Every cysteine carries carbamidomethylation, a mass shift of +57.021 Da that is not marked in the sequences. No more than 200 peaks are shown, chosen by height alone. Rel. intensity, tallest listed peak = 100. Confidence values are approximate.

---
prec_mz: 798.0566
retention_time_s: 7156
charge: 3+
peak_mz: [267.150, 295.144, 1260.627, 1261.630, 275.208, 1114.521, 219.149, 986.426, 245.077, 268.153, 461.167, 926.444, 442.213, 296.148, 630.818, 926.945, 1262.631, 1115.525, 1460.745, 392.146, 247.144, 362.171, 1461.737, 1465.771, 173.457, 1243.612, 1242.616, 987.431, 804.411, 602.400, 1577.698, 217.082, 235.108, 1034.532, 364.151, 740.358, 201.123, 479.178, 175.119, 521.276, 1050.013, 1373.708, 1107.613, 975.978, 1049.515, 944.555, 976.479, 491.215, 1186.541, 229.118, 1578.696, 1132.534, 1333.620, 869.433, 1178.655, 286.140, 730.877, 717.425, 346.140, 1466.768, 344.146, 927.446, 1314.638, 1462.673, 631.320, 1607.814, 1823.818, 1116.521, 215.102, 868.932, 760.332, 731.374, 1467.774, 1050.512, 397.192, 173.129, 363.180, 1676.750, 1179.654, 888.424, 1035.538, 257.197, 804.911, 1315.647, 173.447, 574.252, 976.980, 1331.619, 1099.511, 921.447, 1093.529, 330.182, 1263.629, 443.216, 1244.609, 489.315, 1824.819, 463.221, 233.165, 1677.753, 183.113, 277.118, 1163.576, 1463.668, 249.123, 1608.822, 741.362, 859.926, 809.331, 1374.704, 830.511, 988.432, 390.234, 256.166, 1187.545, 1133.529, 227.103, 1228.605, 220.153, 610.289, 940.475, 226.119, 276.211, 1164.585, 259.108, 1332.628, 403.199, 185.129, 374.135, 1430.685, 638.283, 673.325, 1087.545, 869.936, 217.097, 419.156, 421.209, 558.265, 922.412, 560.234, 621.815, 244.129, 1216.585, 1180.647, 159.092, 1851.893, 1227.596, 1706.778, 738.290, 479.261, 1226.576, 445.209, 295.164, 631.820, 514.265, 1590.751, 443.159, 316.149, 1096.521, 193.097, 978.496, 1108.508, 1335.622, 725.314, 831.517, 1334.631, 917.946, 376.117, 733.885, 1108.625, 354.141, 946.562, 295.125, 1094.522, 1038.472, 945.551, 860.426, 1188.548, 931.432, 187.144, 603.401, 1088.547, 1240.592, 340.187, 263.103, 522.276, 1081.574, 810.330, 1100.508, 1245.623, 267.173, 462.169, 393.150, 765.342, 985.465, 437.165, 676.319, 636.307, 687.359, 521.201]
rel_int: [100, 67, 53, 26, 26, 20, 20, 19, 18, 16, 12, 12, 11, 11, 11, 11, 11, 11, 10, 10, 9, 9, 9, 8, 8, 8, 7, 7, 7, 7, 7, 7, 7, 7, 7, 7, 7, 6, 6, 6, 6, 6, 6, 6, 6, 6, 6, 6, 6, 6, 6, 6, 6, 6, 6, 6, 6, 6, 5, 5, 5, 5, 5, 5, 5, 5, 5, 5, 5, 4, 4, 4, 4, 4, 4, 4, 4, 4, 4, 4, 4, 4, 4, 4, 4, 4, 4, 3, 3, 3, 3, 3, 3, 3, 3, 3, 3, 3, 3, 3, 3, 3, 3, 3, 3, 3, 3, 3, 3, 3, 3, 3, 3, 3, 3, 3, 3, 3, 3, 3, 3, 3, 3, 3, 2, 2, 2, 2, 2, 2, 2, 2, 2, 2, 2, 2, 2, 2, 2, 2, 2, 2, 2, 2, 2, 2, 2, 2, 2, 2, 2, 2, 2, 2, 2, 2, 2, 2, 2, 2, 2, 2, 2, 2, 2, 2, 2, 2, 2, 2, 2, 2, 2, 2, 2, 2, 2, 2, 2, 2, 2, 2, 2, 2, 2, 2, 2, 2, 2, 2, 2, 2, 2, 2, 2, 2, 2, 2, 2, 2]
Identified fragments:
- internal-SL-CO, 173.129
- internal-SL-H2O, 183.113
- internal-SL, 201.123
- internal-VD, 215.102
- internal-DE-CO, 217.082
- internal-FS-H2O, 217.097
- internal-FV-CO, 219.149
- internal-FV-CO isotope, 220.153
- internal-PE, 227.103
- internal-FS, 235.108
- internal-DK, 244.129
- internal-DE, 245.077
- internal-FV, 247.144
- internal-EF-CO, 249.123
- y2-H2O, 257.197
- internal-EF-H2O, 259.108
- a2, 267.150
- a2 isotope, 268.153
- y2, 275.208
- y2 isotope, 276.211
- internal-EF, 277.118
- b2, 295.144
- b2 isotope, 296.148
- internal-LPE, 340.187
- internal-VDE, 344.146
- internal-EFS-H2O, 346.140
- internal-FVD, 362.171
- internal-EFS, 364.151
- internal-DEF-H2O, 374.135
- internal-EDM, 376.117
- y3, 390.234
- internal-DEF, 392.146
- internal-DEF isotope, 393.150
- b3, 442.213
- b3 isotope, 443.216
- internal-DEFS, 479.178
- internal-FVDE, 491.215
- internal-LRED, 514.265
- y4, 521.276
- y4 isotope, 522.276
- y10-H2O++, 621.815
- y10++, 630.818
- y10++ isotope, 631.320
- y10++ 2nd isotope, 631.820
- y5, 636.307
- y11++, 687.359
- y12++, 730.877
- y12++ isotope, 731.374
- internal-PELRED, 740.358
- internal-PELRED isotope, 741.362
- y6, 765.342
- y13++, 804.411
- y13++ isotope, 804.911
- y14-H2O++, 859.926
- y14-H2O++ isotope, 860.426
- y14++, 868.932
- y14++ isotope, 869.433
- y14++ 2nd isotope, 869.936
- y7, 921.447
- y15++, 926.444
- y15++ isotope, 926.945
- y15++ 2nd isotope, 927.446
- y16++, 975.978
- y16++ isotope, 976.479
- y16++ 2nd isotope, 976.980
- y8, 1034.532
- y8 isotope, 1035.538
- y17++, 1049.515
- y17++ isotope, 1050.013
- y17++ 2nd isotope, 1050.512
- b9-H2O, 1114.521
- b9-H2O isotope, 1115.525
- b9-H2O 2nd isotope, 1116.521
- b9, 1132.534
- b9 isotope, 1133.529
- y9, 1163.576
- y9 isotope, 1164.585
- y10-H2O, 1242.616
- y10-H2O isotope, 1243.612
- y10-H2O 2nd isotope, 1244.609
- y10, 1260.627
- y10 isotope, 1261.630
- y10 2nd isotope, 1262.631
- y10 3rd isotope, 1263.629
- y11, 1373.708
- y11 isotope, 1374.704
- y12, 1460.745
- y12 isotope, 1461.737
- y13, 1607.814
- y13 isotope, 1608.822
- y15, 1851.893
Peptide call: FFFVDEFSLPELREDMDKK, secure, 99%
Calculated monoisotopic mass: 2391.1457 Da
Precursor error: +1.0 ppm
Explained intensity: 68%
Bond coverage: 16 of 18
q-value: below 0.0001
Organism: Fusobacterium nucleatum
Stretches of unproven order: none
Apparently also in the isolation window: IDGYTDFIGTEAYNLDLSVKR [z=3] - y1 175.119, b2 229.118, b3 286.140, y4 489.315, y5 602.400, y6 717.425, y7 830.511, y8 944.555, y9 1107.613, y10 1178.655, y13 1465.771

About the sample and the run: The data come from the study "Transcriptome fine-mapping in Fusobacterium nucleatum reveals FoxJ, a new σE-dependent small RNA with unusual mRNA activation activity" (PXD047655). organism=Fusobacterium nucleatum subsp. nucleatum ATCC 23726. Experimental condition: strain: ATCC 23726; material: cells; genome: NZ_CP028109.1. Digested with trypsin. Fragment spectra were generated by HCD and measured on Orbitrap Fusion.